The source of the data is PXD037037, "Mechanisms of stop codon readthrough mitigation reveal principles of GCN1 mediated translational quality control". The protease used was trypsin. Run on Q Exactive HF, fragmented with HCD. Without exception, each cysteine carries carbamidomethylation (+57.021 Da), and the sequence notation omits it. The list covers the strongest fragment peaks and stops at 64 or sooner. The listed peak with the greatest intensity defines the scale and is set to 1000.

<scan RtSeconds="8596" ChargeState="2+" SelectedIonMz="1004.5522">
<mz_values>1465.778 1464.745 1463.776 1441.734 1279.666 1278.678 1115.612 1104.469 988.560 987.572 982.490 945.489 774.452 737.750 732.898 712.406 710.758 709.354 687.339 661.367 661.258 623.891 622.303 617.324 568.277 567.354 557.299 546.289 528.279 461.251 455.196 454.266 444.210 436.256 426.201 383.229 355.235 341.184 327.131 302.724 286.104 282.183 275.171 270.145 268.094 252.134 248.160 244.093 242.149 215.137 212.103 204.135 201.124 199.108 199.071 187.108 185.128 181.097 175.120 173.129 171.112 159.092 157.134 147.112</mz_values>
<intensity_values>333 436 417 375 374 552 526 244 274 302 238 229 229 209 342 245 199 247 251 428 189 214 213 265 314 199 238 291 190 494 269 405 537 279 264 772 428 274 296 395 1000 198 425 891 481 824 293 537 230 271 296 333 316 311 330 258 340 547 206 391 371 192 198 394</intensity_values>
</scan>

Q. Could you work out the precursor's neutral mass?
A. Neutral mass = 2 × (m/z − 1.00728) = 2007.090 Da.

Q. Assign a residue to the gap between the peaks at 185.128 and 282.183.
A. It works out to 97.055, which fits proline (P) (residue mass 97.053).

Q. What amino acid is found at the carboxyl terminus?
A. K, that is, lysine.

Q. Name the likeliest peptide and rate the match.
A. ALPTALYYGAGGVLSLWAGK
Estimated confidence: 99%

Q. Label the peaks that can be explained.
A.
147.112 → y(1)
157.134 → a(2)
159.092 → Imm-W
185.128 → b(2)
187.108 → y(2)-NH3
204.135 → y(2)
252.134 → internal PTA-H2O
270.145 → internal PTA
275.171 → y(3)
282.183 → b(3)
355.235 → a(4)
383.229 → b(4)
436.256 → b(5)-H2O
454.266 → b(5)
455.196 → internal YYGA
461.251 → y(4)
546.289 → internal PTALY
557.299 → y(5)-NH3
567.354 → b(6)
661.367 → y(6)
709.354 → internal PTALYY
712.406 → b(7)-H2O
774.452 → y(7)
987.572 → y(10)
1115.612 → y(12)
1278.678 → y(13)
1441.734 → y(14)